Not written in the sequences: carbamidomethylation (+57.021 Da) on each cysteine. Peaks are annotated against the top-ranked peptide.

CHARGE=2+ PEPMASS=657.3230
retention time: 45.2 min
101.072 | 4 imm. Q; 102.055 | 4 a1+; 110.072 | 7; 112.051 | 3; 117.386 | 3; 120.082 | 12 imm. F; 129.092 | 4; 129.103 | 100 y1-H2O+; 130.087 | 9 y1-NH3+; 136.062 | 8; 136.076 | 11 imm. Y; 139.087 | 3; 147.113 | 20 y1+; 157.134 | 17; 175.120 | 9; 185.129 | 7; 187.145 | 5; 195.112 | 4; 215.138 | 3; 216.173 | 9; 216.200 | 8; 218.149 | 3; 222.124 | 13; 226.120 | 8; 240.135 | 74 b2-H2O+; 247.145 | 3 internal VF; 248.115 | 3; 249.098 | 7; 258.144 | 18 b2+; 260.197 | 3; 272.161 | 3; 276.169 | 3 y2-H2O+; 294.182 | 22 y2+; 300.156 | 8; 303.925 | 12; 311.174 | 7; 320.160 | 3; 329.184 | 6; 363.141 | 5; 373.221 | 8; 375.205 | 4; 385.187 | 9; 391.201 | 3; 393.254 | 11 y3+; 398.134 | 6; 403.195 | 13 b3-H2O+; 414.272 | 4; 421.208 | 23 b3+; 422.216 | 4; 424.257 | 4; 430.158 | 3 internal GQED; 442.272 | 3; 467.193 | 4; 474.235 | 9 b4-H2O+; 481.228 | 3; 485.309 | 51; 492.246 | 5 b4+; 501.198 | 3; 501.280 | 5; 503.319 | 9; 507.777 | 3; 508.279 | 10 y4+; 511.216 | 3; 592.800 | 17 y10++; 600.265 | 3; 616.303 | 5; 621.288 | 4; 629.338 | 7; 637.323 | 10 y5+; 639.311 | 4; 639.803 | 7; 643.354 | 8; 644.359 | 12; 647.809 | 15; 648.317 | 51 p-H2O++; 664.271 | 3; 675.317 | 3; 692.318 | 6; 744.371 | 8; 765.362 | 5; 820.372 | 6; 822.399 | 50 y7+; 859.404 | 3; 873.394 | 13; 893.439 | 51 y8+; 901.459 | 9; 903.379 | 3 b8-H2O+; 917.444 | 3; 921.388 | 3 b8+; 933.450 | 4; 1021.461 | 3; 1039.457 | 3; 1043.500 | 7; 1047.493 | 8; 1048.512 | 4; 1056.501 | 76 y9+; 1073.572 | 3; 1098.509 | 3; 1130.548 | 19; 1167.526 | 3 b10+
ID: EKYAGQEDVFK
Conf.: 0.99
Mods: none
Molecular formula: C59H88N14O20
Intensity explained: 57%
Bond coverage: 9 of 10
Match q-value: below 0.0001
Protein: Kinesin family member 13B (Kif13b, A0A286YCV9)
Protein positions: 71-81
Taxon: Mus musculus
Residues whose order the peaks leave open: G5-Q6

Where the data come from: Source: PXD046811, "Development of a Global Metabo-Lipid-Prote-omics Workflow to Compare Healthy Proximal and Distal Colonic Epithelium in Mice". The sample is from Mus musculus. Digestion protease: trypsin. The spectra come from Q Exactive HF-X, and fragmentation was by HCD.